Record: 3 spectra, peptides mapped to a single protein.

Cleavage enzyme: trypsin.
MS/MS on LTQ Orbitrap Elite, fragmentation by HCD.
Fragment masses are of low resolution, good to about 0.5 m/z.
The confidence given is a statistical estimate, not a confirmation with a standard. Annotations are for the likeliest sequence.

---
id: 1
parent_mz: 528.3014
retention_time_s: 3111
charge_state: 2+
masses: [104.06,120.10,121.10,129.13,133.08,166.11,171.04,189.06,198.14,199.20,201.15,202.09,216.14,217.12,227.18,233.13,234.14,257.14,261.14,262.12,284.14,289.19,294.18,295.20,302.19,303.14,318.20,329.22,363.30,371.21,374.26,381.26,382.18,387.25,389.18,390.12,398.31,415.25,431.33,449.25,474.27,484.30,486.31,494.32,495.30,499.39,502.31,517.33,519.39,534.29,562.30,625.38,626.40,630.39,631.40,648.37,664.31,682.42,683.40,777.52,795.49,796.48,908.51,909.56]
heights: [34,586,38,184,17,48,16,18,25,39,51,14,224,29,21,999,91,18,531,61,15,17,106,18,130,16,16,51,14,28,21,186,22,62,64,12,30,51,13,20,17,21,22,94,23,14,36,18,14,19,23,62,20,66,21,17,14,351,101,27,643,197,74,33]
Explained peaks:
y1 +F 166.11
y2 +K 294.18
y3 +S 381.26
y4 +I 494.32
y5 +M 625.38
y6 +G 682.42
y7 +L 795.49
y7++ 398.31
y8 +L 908.51
b2 +FL 261.14
b3 +L 374.26
b4 +G 431.33
b5 +M 562.30
y7-H2O 777.52
a2 233.13
immonium M 104.06
y3 isotope 382.18
y4 isotope 495.30
y5 isotope 626.40
y6 isotope 683.40
y7 isotope 796.48
y8 isotope 909.56
Peptide matches: {"FLLGMISKF": "99%"}

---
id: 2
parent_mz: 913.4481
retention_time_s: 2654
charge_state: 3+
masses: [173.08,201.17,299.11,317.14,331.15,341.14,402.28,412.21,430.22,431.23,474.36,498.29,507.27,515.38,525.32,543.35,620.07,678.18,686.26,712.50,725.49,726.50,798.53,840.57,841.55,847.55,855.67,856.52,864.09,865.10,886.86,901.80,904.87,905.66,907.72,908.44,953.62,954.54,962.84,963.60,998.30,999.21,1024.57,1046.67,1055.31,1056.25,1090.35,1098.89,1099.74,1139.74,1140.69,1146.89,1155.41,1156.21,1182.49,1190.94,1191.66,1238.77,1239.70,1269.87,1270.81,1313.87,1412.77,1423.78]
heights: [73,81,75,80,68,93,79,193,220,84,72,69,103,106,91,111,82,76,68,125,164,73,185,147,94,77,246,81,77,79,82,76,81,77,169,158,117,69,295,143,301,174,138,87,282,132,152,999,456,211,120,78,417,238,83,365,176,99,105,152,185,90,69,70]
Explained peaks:
y4 507.27
y6 +FA 725.49
y7 +D 840.57
y8 +L 953.62
y9 +A 1024.57
y10 +D 1139.74
y11 +V 1238.77
y11++ 620.07
y13 +GQ 1423.78
y13++ 712.50
y16++ +NGD 855.67
y17++ +V 904.87
y18++ +D 962.84
y19++ +A 998.30
y20++ +N 1055.31
y21++ +S 1098.89
y22++ +L 1155.41
y23++ +A 1190.94
y25++ +GT 1269.87
b2 +LS 201.17
b5 +GTA 430.22
b6 +L 543.35
b4-H2O 341.14
b5-H2O 412.21
b6-H2O 525.32
b15-H2O++ 678.18
a2 173.08
a5 402.28
a6 or b11++ 515.38
y15++ or b9-NH3 798.53
p-H2O+++ 907.72
b5 isotope 431.23
y7 isotope 841.55
y8 isotope 954.54
y10 isotope 1140.69
Peptide matches: {"LSGTALSNADVNGDGQVDALDFATMKK": "99%"}

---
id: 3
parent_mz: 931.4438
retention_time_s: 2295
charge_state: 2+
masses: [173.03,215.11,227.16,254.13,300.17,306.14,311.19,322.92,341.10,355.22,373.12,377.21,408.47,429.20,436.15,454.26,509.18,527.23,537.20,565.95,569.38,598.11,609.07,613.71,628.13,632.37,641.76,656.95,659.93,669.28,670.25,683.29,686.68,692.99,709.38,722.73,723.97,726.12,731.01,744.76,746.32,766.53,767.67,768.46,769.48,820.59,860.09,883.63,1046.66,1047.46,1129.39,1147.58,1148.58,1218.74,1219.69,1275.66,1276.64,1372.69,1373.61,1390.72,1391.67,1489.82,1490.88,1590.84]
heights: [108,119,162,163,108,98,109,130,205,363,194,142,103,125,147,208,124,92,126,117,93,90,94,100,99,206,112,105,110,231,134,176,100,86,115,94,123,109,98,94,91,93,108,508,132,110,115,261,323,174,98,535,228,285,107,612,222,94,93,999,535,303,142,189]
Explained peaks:
y3 +TTR 377.21
y5 +YE 669.28
y6 +V 768.46
y7 +D 883.63
y8 +Y 1046.66
y9 +T 1147.58
y10 +A 1218.74
y11 +G 1275.66
y12 +D 1390.72
y13 +V 1489.82
y14 +T 1590.84
b4 373.12
y12-H2O 1372.69
b3-H2O 254.13
b4-H2O 355.22
b5-H2O 454.26
b6-H2O 569.38
y6 isotope 769.48
y8 isotope 1047.46
y9 isotope 1148.58
y10 isotope 1219.69
y11 isotope 1276.64
y12-H2O isotope 1373.61
y12 isotope 1391.67
y13 isotope 1490.88
Peptide matches: {"GTITVDGATYDVYETTR": "99%"}

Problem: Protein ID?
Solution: Endo-1,4-beta-xylanase (Ccel_0750, B8I7X1, Ruminiclostridium cellulolyticum).

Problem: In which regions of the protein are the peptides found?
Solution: GTITVDGATYDVYETTR (139-155), LSGTALSNADVNGDGQVDALDFATMKK (263-289), FLLGMISKF (290-298).

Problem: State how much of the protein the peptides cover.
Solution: A total of 53 of 298 residues (18%).